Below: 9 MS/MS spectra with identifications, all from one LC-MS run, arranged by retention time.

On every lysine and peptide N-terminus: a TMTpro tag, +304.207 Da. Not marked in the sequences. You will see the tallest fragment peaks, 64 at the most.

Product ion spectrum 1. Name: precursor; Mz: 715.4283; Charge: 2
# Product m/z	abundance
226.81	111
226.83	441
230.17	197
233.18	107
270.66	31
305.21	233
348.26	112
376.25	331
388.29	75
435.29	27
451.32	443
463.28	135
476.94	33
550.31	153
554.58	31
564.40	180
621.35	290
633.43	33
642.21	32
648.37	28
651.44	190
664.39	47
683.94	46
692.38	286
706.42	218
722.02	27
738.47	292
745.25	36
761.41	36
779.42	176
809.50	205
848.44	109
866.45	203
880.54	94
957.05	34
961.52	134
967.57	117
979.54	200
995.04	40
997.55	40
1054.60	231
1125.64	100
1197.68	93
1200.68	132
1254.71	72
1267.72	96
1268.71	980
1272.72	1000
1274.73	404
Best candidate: ASSAASSLK
Estimated probability: 0.99
Organism: Bdellovibrio bacteriovorus
Annotated peaks: whole tag 305.21, a1 348.26, b1 376.25, a2 435.29, y1 451.32, b2 463.28, b3 550.31, y2 564.40, b4 621.35, y3-H2O 633.43, y3 651.44, a5 664.39, b5 692.38, parent-H2O++ 706.42, y4 738.47, b6-H2O 761.41, b6 779.42, y5 809.50, b7-H2O 848.44, b7 866.45, y6 880.54, b8-H2O 961.52, y7 967.57, b8 979.54, y8 1054.60

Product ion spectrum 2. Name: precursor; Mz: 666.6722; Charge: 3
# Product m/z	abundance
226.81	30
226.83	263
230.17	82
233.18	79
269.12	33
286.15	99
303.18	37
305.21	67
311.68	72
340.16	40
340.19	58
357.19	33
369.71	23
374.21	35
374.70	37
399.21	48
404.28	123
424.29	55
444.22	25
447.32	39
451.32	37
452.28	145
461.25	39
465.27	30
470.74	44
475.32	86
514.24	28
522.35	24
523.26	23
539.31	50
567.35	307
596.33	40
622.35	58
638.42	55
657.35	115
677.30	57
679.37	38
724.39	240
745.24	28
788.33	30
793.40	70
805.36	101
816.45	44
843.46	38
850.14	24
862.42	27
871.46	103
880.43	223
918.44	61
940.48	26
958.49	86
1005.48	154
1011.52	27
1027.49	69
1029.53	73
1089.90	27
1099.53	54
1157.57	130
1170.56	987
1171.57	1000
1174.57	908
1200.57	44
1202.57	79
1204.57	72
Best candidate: GIM(+15.99)GSNISIQYDSHR
Estimated probability: 0.90
Organism: Bdellovibrio bacteriovorus
Annotated peaks: whole tag 305.21, y3 399.21, a2 447.32, b2 475.32, y4 514.24, b3 622.35, y5 677.30, b4 679.37, y6-NH3 788.33, y6 805.36, b6-CH4SO 816.45, y7 918.44, y8 1005.48
Another precursor seems to contribute: FSGQFSAQR [z=2] - y2 303.18, y3 374.21, y4 461.25, b2 539.31, b3 596.33, b4 724.39, y7 793.40, b5 871.46, y8 880.43, b6 958.49, b7 1029.53

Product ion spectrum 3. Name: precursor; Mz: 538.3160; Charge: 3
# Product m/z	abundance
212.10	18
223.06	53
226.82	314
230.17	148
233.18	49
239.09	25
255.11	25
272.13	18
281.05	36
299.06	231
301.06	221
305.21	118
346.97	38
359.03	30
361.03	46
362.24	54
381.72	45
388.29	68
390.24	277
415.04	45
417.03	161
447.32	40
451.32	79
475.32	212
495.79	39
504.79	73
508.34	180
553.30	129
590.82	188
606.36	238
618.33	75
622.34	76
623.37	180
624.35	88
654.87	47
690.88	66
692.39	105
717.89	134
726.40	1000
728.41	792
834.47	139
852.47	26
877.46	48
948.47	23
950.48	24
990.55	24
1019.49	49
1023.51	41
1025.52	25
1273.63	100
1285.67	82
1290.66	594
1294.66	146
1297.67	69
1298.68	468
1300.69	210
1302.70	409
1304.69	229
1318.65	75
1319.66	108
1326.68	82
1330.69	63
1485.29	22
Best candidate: GLMLDRDGK
Estimated probability: 0.99
Organism: Bdellovibrio bacteriovorus
Annotated peaks: whole tag 305.21, b1 362.24, y4-NH3++ 381.72, y4++ 390.24, a2 447.32, y1 451.32, b2 475.32, b6++ 495.79, y2 508.34, b7++ 553.30, b3 606.36, y3 623.37, b5 834.47, y5-NH3 877.46, y6-NH3 990.55

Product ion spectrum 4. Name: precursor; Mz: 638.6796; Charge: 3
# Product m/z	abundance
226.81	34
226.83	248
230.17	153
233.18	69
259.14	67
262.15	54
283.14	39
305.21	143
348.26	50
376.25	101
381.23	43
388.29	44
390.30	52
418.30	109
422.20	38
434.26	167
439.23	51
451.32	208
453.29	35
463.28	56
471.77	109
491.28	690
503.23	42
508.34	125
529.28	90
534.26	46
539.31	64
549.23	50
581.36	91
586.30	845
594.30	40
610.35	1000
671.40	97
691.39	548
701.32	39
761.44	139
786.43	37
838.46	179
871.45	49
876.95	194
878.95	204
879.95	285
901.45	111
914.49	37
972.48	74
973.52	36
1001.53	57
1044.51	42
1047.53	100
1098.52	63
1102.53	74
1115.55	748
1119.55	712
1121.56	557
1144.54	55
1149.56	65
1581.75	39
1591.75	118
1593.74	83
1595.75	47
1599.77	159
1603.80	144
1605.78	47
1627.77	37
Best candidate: IYFEDRDYGK
Estimated probability: 0.90
Organism: Bdellovibrio bacteriovorus
Annotated peaks: whole tag 305.21, a1 390.30, b1 418.30, y1 451.32, y5++ 471.77, y2 508.34, y6++ 529.28, b2 581.36, y3 671.40, y4 786.43, b5 972.48
Another precursor seems to contribute: ASLDFYTR [z=2] - y3 439.23, b2 463.28, y4 586.30, b4 691.39, y5 701.32, b5 838.46, b6 1001.53

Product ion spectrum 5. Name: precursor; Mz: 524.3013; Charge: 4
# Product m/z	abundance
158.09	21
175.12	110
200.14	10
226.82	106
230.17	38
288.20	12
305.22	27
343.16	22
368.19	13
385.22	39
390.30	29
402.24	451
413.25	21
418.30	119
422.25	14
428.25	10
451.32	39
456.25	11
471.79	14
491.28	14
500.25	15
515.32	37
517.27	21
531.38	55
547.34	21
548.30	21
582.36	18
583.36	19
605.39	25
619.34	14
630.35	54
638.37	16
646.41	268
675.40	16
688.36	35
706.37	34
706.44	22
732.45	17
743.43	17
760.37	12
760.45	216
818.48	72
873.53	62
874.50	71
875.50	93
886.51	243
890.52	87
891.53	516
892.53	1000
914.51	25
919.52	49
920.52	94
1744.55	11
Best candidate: GEGASLYAVVHTGPK
Estimated probability: 0.90
Organism: Bdellovibrio bacteriovorus
Annotated peaks: whole tag 305.22, y5-H2O++ 413.25, y5++ 422.25, y1 451.32, y6++ 471.79, b2 491.28, b3 548.30, y3 605.39, b4 619.34, y9++ 638.37, b5-H2O 688.36, b5 706.37, y4 706.44

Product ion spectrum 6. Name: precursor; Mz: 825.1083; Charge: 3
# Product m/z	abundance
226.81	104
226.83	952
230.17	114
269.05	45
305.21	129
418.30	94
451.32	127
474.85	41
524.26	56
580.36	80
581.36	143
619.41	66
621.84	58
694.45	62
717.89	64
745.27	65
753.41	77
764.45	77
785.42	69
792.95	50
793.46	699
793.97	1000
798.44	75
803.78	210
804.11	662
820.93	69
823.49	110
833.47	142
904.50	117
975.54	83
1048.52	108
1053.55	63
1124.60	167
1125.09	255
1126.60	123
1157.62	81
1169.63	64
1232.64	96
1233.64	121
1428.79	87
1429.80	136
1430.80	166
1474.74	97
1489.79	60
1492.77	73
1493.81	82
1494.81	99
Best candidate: M(+15.99)KDNQEQAAPIVYWR
Estimated probability: 0.90
Organism: Bdellovibrio bacteriovorus
Annotated peaks: whole tag 305.21, y3 524.26, b8++ 785.42, parent-CH4SO+++ 803.78, b9++ 820.93, y6 833.47, y7 904.50, y8 975.54, y10 1232.64, y10 13C 1233.64, y12 1474.74

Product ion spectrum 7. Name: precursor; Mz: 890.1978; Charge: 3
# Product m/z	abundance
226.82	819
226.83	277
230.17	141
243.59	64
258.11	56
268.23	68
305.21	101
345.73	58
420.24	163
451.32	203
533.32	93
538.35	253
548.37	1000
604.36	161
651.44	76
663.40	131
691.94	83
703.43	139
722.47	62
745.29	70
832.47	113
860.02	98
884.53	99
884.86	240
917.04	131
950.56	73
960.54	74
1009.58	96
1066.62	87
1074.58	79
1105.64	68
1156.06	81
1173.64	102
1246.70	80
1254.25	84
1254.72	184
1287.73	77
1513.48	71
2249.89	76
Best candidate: DLAVEQNVIKNNAISK
Estimated probability: 0.99
Organism: Bdellovibrio bacteriovorus
Annotated peaks: whole tag 305.21, b1 420.24, y1 451.32, b2 533.32, y2 538.35, b3 604.36, y3 651.44, y7++ 691.94, b4 703.43, y4 722.47, b5 832.47, b10++ 860.02, parent-NH3+++ 884.53, parent-NH3+++ 13C 884.86, b11++ 917.04, y6 950.56, b6 960.54, b13++ 1009.58, b7 1074.58, b8 1173.64

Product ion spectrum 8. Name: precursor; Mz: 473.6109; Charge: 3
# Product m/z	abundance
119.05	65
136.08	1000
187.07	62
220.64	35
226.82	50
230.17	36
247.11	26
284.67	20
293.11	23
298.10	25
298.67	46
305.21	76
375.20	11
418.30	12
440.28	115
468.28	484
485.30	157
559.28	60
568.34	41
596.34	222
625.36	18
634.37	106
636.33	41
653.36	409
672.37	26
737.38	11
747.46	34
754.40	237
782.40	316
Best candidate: LTDIISPAER
Estimated probability: 0.90
Organism: Bdellovibrio bacteriovorus
Annotated peaks: whole tag 305.21, y3 375.20, b1 418.30, y5 559.28, b3 634.37, y6 672.37, b4 747.46

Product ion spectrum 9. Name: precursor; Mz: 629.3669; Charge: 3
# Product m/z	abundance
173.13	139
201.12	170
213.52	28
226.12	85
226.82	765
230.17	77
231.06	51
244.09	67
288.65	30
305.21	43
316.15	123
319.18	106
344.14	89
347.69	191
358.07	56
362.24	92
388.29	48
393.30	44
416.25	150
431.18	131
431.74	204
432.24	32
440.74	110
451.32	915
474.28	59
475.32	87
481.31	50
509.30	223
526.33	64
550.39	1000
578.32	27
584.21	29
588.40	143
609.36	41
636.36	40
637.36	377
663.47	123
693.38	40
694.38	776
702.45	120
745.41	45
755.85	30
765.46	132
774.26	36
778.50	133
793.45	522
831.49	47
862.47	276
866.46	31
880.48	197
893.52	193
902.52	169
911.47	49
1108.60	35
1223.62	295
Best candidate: GFQGVSIDDIVK
Estimated probability: 0.99
Organism: Bdellovibrio bacteriovorus
Annotated peaks: int. SI-CO 173.13, int. SI 201.12, int. DD 231.06, whole tag 305.21, int. SID 316.15, int. IDD 344.14, b1 362.24, int. SIDD 431.18, y1 451.32, a2 481.31, b2 509.30, y2 550.39, a3 609.36, b3 637.36, y3 663.47, b4 694.38, a5 765.46, y4 778.50, b5 793.45, b6-H2O 862.47, b6 880.48, y5 893.52, b8 1108.60, b9 1223.62

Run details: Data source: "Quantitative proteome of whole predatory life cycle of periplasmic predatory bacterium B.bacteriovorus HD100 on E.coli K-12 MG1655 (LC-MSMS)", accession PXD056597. The sample was taken from Bdellovibrio bacteriovorus HD100. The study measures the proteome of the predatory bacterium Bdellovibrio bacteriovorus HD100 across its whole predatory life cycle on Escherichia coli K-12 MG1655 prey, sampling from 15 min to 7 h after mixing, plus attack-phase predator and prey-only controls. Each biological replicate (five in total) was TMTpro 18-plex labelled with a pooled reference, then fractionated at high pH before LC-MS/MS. Sample conditions: strain: HD100 and K-12 MG1655; material: cell pellet; genotype: wild type; medium: Ca/HEPES buffer. The enzyme used for digestion was trypsin. Run on Orbitrap Fusion Lumos.